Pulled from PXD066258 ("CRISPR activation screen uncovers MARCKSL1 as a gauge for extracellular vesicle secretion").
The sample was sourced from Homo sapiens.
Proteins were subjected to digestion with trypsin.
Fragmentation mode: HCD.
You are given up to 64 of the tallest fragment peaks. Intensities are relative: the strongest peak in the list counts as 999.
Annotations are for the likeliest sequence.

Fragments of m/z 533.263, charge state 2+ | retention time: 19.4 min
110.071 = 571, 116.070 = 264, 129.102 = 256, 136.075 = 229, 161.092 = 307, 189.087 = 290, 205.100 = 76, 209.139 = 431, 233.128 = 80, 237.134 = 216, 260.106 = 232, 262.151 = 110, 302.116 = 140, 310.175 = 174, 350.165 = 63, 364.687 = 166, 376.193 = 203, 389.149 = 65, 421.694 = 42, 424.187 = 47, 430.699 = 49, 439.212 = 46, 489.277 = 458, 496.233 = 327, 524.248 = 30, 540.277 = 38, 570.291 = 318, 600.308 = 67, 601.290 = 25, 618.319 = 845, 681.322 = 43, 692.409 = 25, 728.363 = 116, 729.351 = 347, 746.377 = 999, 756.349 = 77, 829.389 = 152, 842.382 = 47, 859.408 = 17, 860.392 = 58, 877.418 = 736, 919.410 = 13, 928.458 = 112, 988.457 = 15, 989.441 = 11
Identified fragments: 310.175 -> y2 +YK, 570.291 -> y4 +PY, 829.389 -> y6 +MQ, 928.458 -> y7 +V, 237.134 -> b2 +HV, 496.233 -> b4 +MQ, 756.349 -> b6 +PY, 919.410 -> b7 +Y, 129.102 -> y1-18, 681.322 -> y5-17, 350.165 -> b3-18, 209.139 -> a2, 424.187 -> PYY internal, 110.071 -> imm H, 136.075 -> imm Y
Leading candidate: HVMQPYYK
Certainty: 0.99
Competing matches: nothing close
Modifications: none
Monoisotopic mass: 1064.5113 Da
Matched intensity: 34%
Bond coverage: 5 of 7
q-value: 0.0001
Source protein: DNA-dependent protein kinase catalytic subunit (PRKDC, P78527)
Order taken from the database: M3-Q4, P5-Y6